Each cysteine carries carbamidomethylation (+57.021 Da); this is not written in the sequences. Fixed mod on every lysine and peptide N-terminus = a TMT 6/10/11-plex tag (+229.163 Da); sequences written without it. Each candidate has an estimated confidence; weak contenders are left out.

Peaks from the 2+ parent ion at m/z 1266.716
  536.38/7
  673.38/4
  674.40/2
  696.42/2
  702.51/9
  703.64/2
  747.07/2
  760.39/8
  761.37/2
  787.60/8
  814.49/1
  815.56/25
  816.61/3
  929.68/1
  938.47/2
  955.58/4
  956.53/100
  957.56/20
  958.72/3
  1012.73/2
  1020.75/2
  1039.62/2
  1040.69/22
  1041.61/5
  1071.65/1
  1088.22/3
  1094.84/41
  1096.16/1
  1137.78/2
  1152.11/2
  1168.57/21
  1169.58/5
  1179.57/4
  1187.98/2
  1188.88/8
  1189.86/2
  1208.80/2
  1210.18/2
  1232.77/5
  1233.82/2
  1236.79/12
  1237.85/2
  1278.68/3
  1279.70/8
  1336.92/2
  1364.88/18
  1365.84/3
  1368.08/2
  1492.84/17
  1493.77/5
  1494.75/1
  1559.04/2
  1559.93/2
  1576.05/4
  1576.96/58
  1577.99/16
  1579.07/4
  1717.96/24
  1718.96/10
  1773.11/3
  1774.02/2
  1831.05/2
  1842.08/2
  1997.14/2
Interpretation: DKLPQPVQPDPVSHCK
Conf.: confident
Lower-ranked matches: nothing close
Modifications: only the fixed ones
Formula: C104[13C]12H189N26[15N]3O31S
Theoretical neutral mass: 2531.4139 Da
Share of listed intensity explained: 88%
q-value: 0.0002
Protein: Integrin beta-1 (ITGB1, P05556)
Protein's organism: Homo sapiens
Precursor neutral mass: 2531.417 Da
Identified fragments: y(2) 536.38, y(3) 673.38, y(4) 760.39, y(6) 956.53, y(7) 1071.65, y(8) 1168.57, y(11) 1492.84, y(13) 1717.96, y(15)++ 1094.84, b(2) 702.51, b(3) 815.56, b(5) 1040.69, b(6) 1137.78, b(7) 1236.79, b(8) 1364.88, b(10) 1576.96, b(12) 1773.11, b(14) 1997.14, y(6)-H2O 938.47, y(9)-H2O 1278.68, y(9)-NH3 1279.70, b(13)-H2O 1842.08, a(3) 787.60, a(5) 1012.73, a(7) 1208.80, b(2) iso1 703.64, y(4) iso1 761.37, b(3) iso1 816.61, y(6) iso1 957.56, b(5) iso1 1041.61, y(8) iso1 1169.58, b(7) iso1 1237.85, b(8) iso1 1365.84, y(11) iso1 1493.77, b(10) iso1 1577.99, y(13) iso1 1718.96, b(12) iso1 1774.02

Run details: Taxon: Homo sapiens. Proteins were digested with trypsin. MS instrument: Orbitrap Fusion | fragmentation: CID. The fragment scans are low resolution (about ±0.5 m/z).